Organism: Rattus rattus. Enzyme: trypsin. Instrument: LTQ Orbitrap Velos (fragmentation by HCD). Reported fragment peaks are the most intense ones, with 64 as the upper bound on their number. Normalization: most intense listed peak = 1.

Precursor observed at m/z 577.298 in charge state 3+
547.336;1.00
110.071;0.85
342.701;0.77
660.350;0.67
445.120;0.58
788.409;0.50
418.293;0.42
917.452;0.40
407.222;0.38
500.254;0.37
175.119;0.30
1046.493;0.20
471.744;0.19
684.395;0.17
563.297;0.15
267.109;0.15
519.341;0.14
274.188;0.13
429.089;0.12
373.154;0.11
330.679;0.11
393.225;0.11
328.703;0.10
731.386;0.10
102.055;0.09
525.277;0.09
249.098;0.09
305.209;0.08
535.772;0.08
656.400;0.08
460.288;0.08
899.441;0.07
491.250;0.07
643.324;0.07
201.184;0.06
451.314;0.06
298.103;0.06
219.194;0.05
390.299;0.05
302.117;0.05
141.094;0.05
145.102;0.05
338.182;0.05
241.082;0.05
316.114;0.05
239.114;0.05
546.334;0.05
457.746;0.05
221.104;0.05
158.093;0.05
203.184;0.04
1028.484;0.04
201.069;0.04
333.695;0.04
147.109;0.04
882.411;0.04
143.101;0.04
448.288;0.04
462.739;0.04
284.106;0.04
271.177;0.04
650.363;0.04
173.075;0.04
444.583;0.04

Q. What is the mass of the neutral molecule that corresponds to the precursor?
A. 1728.872 Da, obtained as 3 × (m/z − 1.00728).

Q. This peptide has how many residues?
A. Its length is 13 residues.

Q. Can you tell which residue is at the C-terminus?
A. Arginine, R.

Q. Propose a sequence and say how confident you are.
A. [iTRAQ8plex]-LEHEEGAPCTAIR
Reliability: almost certain, 99%

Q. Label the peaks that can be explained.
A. imm. E at 102.055, imm. H at 110.071, y1-NH3+ at 158.093, internal-PC-CO at 173.075, y1+ at 175.119, internal-PC at 201.069, internal-EH-CO at 239.114, internal-EH-H2O at 249.098, internal-EH at 267.109, y2-NH3+ at 271.177, internal-PCT-H2O at 284.106, internal-EEG-H2O at 298.103, internal-PCT at 302.117, whole tag at 305.209, internal-EEG at 316.114, y6++ at 330.679, b3-H2O++ at 333.695, b3++ at 342.701, internal-APCT at 373.154, a1+ at 390.299, b4++ at 407.222, b1+ at 418.293, y4+ at 460.288, b5-H2O++ at 462.739, b5++ at 471.744, b6-H2O++ at 491.250, b6++ at 500.254, a2+ at 519.341, b7++ at 535.772, b2+ at 547.336, y5+ at 563.297, y6-NH3+ at 643.324, a3+ at 656.400, y6+ at 660.350, b3+ at 684.395, y7+ at 731.386, y8+ at 788.409, y9-H2O+ at 899.441, y9+ at 917.452, y10-H2O+ at 1028.484, y10+ at 1046.493